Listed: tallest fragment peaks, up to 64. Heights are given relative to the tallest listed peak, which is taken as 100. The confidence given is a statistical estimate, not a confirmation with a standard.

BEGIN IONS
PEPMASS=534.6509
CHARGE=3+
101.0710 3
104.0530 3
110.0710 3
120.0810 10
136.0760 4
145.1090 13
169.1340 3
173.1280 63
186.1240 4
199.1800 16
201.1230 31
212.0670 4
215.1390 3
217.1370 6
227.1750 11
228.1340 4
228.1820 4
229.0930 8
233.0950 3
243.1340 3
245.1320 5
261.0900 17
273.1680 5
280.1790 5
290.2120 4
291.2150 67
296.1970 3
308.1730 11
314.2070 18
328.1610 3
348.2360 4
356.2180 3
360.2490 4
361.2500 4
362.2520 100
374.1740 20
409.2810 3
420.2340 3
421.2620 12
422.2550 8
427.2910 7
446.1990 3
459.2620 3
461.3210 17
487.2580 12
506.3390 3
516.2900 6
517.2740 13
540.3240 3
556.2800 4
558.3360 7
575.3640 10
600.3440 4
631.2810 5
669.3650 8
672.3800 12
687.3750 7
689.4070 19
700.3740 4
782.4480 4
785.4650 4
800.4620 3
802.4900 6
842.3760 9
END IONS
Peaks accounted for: Imm-M (104.0530) | whole tag (145.1090) | a2 (173.1280) | internal LI-28 (199.1800) | b2 (201.1230) | internal EL-28 (215.1390) | internal IM-28 (217.1370) | internal LI (227.1750) | internal IN (228.1340) | internal NN (229.0930) | internal ME-28 (233.0950) | internal EL (243.1340) | internal IM (245.1320) | internal ME (261.0900) | y1 (291.2150) | b3-18 (296.1970) | b3 (314.2070) | internal NNV (328.1610) | internal ELI (356.2180) | y2 (362.2520) | internal IME (374.1740) | b4-18 (409.2810) | b4 (427.2910) | y3 (461.3210) | internal LIME (487.2580) | b5-18 (540.3240) | b5 (558.3360) | y4 (575.3640) | b6-18 (669.3650) | y5-17 (672.3800) | b6 (687.3750) | y5 (689.4070) | b7-18 (782.4480) | y6-17 (785.4650) | b7 (800.4620) | y6 (802.4900)
Best match: TVLIMELINNVAK[iTRAQ4plex] (secure)
Mods: an iTRAQ 4-plex tag on K13
Chemical formula: C69[13C]3H128N17[15N]O20S
Bond coverage: 11 of 12
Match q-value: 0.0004
Protein match: ATP synthase F(1) complex catalytic subunit beta, mitochondrial (Atp5f1b, P56480)
Residues: 213-225
Organism: Mus musculus
Observed mass: 1600.931 Da
Residues the ladder does not order: T1-V2

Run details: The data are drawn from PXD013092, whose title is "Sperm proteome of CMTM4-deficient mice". This one is from Mus musculus. Conditions of this sample: material: sperm; itraq mix: Cmtm4 knockout and wild type. The enzyme used for digestion was trypsin. Recorded on Q Exactive.